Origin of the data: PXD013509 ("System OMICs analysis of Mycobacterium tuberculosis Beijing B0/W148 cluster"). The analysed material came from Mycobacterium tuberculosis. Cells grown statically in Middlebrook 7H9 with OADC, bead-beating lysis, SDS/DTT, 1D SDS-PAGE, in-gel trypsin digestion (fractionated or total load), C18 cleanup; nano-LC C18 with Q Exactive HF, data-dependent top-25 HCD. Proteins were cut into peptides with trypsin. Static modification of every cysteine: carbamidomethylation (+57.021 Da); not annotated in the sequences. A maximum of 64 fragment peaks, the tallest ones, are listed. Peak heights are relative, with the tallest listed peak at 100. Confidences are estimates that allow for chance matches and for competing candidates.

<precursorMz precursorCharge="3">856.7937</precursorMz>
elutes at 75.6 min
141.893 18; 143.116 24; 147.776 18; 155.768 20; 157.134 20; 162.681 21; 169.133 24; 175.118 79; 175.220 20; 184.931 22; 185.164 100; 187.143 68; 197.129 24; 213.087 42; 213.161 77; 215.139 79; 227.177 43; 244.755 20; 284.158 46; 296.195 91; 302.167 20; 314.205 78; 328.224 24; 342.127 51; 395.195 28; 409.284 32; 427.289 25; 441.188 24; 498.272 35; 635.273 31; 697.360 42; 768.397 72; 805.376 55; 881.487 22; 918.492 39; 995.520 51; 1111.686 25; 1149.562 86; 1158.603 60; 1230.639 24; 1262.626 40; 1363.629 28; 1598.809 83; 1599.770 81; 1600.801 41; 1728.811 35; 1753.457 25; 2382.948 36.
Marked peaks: 175.118 y1 | 498.272 y4 | 697.360 y6 | 768.397 y7 | 881.487 y8 | 995.520 y9 | 1158.603 y10 | 1598.809 y14 | 213.161 b2 | 314.205 b3 | 427.289 b4 | 296.195 b3-H2O | 409.284 b4-H2O | 185.164 a2 | 187.143 TL-CO internal | 213.087 PD internal | 215.139 TL internal | 284.158 LST-H2O internal | 302.167 LST internal | 342.127 EPD internal
Assignment: LVTLLSTIEPDEVYNLAAQSHVR
Assignment confidence: very high
Runners-up: none close
Chemical formula: C114H186N30O37
Share of listed intensity explained: 56%
Bonds covered: 11 of 22
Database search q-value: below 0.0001
Precursor neutral mass: 2567.359 Da
Stretches of unproven order: L1-V2, L5-E9, P10-V13, A18-Q19, S20-V22